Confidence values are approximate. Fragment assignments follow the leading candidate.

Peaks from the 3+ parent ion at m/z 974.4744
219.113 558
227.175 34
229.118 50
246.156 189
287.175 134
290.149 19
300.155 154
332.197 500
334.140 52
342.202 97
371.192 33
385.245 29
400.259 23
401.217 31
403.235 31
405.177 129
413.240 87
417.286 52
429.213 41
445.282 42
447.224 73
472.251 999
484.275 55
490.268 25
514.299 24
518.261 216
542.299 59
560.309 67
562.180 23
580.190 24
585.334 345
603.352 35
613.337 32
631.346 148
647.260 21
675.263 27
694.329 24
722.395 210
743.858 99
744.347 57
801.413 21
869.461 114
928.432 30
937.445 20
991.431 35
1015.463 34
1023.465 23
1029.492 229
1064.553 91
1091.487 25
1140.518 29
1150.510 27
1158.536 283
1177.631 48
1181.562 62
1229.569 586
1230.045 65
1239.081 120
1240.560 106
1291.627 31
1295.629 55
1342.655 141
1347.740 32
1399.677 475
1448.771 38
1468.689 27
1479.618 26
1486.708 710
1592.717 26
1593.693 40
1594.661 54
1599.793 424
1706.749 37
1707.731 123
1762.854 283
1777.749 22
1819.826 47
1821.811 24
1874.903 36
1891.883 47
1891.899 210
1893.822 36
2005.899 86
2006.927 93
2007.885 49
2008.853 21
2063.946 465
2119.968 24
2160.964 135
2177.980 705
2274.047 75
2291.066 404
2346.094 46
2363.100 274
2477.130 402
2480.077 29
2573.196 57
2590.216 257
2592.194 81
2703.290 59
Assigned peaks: y2 at 246.16, y4 at 472.25, y5 at 585.33, y6 at 722.40, y7 at 869.46, y8 at 1029.49, y9 at 1158.54, y10 at 1229.57, y11 at 1342.66, y12 at 1399.68, y13 at 1486.71, y13^2 at 743.86, y14 at 1599.79, y15 at 1762.85, y16 at 1891.90, y17 at 2006.93, y18 at 2063.95, y19 at 2177.98, y20 at 2291.07, y21^2 at 1181.56, y22 at 2477.13, y22^2 at 1239.08, y23 at 2590.22, y24 at 2703.29, b2 at 219.11, b3 at 332.20, b4 at 445.28, b5 at 560.31, b6 at 631.35, y9-18 at 1140.52, y13-18 at 1468.69, y16-18^2 at 937.45, y18-18^2 at 1023.47, y19-17 at 2160.96, y20-17 at 2274.05, y23-17 at 2573.20, b5-18 at 542.30, b6-18 at 613.34, b18-18 at 1874.90, a4 at 417.29, a6 at 603.35, internal-II at 227.18, internal-ID at 229.12, internal-IDA at 300.16, internal-IID at 342.20, internal-GLAE at 371.19, internal-AIID at 413.24
Possible identities:
  FAIIDALNGDEYLSGLAEC(+57.02)FHLPEAR (prob. 99%)
Modifications: carbamidomethylation on C19
Monoisotopic mass: 2920.4065 Da
Error: -1.8 ppm
Explained intensity: 79%
Species: Enterobacter cloacae
Observed mass: 2920.401 Da

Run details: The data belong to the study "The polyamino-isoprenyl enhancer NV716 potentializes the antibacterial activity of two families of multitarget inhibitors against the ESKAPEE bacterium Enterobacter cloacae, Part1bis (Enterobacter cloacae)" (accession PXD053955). The sample derives from Enterobacter cloacae. Sample details: strain: ATCC 23355; material: cell lysate; extract: streptavidin enrichment of click-labelled proteins. Proteins were cut into peptides with trypsin. The instrument in this experiment was Q Exactive Plus. Peaks come from MaxQuant's processed lists, in which most multiply charged fragments are given as 1+.